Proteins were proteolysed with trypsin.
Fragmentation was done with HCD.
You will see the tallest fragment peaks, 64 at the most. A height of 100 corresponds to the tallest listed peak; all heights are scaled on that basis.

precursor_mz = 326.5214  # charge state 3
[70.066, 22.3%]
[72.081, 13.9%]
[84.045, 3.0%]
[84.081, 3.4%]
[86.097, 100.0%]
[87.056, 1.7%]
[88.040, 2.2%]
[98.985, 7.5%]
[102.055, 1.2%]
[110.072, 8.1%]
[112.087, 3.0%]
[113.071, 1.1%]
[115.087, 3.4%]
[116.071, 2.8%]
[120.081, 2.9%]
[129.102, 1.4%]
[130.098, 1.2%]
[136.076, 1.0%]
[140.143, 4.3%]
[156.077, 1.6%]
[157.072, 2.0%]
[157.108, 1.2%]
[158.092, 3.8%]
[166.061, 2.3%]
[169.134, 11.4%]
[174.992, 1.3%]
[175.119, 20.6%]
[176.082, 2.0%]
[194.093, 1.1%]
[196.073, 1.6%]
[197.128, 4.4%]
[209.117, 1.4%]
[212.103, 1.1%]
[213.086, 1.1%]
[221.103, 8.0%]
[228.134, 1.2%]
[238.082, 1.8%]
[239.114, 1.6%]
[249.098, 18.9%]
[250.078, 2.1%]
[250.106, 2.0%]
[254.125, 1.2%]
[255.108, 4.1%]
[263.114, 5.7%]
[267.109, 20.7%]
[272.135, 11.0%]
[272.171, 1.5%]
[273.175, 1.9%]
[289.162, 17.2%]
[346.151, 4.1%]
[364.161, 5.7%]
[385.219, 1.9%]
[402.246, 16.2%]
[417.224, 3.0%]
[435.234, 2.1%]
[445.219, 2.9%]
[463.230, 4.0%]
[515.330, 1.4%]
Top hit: EHPVLLNR
How sure: 0.99
Other candidates: none close
Mods: none | Calculated mass: 976.5454 Da | Explained intensity: 80% | Bond coverage: 6 of 7 | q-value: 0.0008 | Stretches of unproven order: E1-H2
Fragment matches: y1 175.119, y2 289.162, y3 402.246, y4 515.330, b2 267.109, b3 364.161, b4 463.230, y1-18 157.108, y1-17 158.092, y2-17 272.135, y3-17 385.219, b2-18 249.098, b3-18 346.151, b4-18 445.219, a1 102.055, a2 239.114, a4 435.234, int PV-28 169.134, int PV 197.128, int LN 228.134, immonium P 70.066, immonium V 72.081, immonium E-18 84.045, immonium L/I 86.097, immonium N 87.056, immonium H 110.072, immonium R-17 112.087